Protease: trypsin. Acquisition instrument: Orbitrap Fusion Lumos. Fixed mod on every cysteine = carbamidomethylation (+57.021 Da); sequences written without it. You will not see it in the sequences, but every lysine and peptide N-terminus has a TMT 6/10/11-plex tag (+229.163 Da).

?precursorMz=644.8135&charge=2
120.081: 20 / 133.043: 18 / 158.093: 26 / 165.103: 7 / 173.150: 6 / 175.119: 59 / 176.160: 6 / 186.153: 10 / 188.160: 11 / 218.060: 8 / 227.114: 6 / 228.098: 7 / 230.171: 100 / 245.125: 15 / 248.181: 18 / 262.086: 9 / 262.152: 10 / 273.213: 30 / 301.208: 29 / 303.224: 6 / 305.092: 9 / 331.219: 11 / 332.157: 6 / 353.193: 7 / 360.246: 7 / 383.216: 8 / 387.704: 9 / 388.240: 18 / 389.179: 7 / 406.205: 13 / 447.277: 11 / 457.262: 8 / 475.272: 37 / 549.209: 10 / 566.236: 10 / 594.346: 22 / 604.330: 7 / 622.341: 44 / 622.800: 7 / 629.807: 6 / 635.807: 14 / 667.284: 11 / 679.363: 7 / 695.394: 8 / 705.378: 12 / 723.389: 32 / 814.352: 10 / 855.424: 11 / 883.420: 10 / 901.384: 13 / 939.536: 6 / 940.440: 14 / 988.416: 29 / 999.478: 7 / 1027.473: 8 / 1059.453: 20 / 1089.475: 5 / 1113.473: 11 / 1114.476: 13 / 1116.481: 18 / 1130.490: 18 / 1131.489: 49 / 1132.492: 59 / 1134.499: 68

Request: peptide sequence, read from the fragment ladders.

The precursor, m/z 644.8135 with charge state 2+, has neutral mass 1287.612 Da.

y ladder (C-terminus first), start = water + proton (19.018):
y1 175.119: +156.101 = R
y2 262.152: +87.033 = S
y4 406.205: +144.053 = tentatively G + S, order unknown
y5 566.236: +160.031 = C(+57.02)
y6 667.284: +101.048 = T
y7 814.352: +147.068 = F
y8 901.384: +87.032 = S
y9 988.416: +87.032 = S
Final y -> MH+: 300.20 = A with the terminal +229.16

b series, read from the N-terminus, beginning at a proton (1.007):
b1 301.208: +300.201 = A with the terminal +229.16
b2 388.240: +87.032 = S
b3 475.272: +87.032 = S
b4 622.341: +147.069 = F
b5 723.389: +101.048 = T
b6 883.420: +160.031 = C(+57.02)
b7 940.440: +57.020 = G
b8 1027.473: +87.033 = S
Remainder from the last b ion to MH+ minus water: 243.14 = tentatively R + S, order unknown

This spectrum was matched to ASSFTCGSSR, which has a computed mass of 1287.608 Da.

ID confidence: confident
Fragment matches: F immonium 120.08, C(cam) immonium 133.04, y1-NH3 158.09, y1 175.12, internal CG 218.06, cleaved tag 230.17, y2-NH3 245.13, internal TC 262.09, y2 262.15, a1 273.21, b1 301.21, internal CGS 305.09, y3-NH3 332.16, a2 360.25, b2 388.24, y4-NH3 389.18, y4 406.21, a3 447.28, b3-H2O 457.26, b3 475.27, y5-NH3 549.21, y5 566.24, a4 594.35, b4-H2O 604.33, b4 622.34, p-H2O(2+) 635.81, y6 667.28, a5 695.39, b5-H2O 705.38, b5 723.39, y7 814.35, a6 855.42, b6 883.42, y8 901.38, b7 940.44, y9 988.42, a8 999.48, b8 1027.47